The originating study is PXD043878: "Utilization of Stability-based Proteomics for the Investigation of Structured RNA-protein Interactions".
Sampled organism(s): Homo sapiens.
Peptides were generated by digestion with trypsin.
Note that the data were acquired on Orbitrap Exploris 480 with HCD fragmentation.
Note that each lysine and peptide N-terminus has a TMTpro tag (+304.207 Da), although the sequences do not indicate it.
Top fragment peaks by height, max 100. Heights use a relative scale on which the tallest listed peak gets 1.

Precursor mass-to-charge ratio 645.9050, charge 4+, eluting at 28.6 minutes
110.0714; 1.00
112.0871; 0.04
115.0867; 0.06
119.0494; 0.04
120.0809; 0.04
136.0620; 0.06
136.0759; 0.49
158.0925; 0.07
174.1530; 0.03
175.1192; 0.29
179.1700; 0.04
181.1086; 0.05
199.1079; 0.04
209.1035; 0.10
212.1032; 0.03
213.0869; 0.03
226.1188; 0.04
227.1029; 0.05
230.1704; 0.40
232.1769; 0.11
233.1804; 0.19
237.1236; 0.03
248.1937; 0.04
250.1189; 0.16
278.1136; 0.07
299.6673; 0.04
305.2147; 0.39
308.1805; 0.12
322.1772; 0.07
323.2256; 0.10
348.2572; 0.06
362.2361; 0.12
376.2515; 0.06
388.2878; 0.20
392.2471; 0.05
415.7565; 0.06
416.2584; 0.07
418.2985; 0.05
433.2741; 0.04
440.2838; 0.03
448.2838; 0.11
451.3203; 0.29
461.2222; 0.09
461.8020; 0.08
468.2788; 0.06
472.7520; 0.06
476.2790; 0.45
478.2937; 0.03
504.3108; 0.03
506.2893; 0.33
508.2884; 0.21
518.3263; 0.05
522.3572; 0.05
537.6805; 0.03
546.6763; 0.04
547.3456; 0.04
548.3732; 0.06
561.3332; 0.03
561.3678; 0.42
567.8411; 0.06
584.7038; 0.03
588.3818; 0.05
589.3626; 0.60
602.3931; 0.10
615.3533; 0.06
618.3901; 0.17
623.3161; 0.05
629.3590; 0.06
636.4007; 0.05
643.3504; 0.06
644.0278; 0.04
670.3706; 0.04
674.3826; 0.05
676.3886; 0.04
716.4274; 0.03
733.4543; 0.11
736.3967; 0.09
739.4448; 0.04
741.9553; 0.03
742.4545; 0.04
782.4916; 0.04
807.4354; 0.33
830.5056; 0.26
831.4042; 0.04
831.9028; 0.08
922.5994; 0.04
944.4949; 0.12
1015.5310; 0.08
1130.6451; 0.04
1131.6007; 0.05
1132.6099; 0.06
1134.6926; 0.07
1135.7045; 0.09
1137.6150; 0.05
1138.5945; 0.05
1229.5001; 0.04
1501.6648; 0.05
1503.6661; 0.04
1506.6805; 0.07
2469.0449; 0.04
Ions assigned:
tag ion: 305.2147
y5++: 415.7565
y5++ M+1: 416.2584
y1+: 451.3203
b3++: 461.8020
y2+: 522.3572
b7+++: 546.6763
b5++: 567.8411
y3-H2O+: 618.3901
y3+: 636.4007
y4-NH3+: 716.4274
y4+: 733.4543
y5+: 830.5056
b3+: 922.5994
Ranked matches:
1. KGQPDAKIPPNAK, probability 90%
Modifications: only the fixed ones; Chemical formula: C92[13C]28H202N22[15N]8O30; Mass error: +0.1 ppm; Matched intensity: 16%; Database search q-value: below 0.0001; Protein's organism: Homo sapiens; Observed mass: 2579.591 Da; Order taken from the database: K1-Q3, P4-D5, A6-K7